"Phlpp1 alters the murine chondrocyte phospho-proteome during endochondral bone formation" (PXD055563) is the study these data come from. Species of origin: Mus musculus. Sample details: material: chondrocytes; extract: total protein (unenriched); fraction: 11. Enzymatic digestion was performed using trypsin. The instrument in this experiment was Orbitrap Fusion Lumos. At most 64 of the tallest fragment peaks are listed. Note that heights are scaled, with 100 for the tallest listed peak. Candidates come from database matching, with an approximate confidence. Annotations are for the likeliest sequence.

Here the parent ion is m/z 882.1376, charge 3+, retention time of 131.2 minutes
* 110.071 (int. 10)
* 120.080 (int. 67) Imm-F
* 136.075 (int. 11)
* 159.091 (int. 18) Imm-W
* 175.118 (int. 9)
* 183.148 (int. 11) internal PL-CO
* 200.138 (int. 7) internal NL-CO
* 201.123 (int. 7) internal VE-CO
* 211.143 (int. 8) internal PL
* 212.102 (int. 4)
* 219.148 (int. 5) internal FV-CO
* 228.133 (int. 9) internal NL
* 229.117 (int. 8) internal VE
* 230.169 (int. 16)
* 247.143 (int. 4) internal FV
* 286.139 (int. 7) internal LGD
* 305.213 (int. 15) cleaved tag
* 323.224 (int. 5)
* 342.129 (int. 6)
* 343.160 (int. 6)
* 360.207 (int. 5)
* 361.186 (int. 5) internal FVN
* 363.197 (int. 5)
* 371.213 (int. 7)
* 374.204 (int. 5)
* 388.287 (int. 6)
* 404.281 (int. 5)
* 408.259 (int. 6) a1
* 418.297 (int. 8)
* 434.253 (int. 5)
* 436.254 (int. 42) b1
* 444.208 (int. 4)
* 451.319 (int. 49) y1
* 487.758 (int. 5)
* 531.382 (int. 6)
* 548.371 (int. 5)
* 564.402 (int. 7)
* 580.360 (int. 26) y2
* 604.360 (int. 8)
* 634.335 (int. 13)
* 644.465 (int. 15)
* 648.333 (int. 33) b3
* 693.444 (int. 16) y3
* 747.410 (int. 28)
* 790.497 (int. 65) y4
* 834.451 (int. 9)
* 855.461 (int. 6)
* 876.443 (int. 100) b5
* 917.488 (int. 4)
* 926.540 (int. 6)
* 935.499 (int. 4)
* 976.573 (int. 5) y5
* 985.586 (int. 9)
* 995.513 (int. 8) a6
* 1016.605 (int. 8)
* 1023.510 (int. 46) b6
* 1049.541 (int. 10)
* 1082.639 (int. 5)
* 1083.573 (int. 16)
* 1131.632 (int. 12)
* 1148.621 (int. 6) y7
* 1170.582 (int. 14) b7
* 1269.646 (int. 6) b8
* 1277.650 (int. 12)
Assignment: [TMTpro]-MPDVEFFVNLGDWPLEK[TMTpro]
Match confidence: 0.99
Not ruled out: none found
Modified residues: a TMTpro tag on the N-terminus and a TMTpro tag on K17 | Intensity explained: 66% | Bonds covered: 12 of 16 | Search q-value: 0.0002 | Protein match: Protein O-glucosyltransferase 2 (Poglut2, Q9JHP7) | Residues: 227-243 | Residues whose order the peaks leave open: P2-D3, V4-E5, N9-L10, G11-D12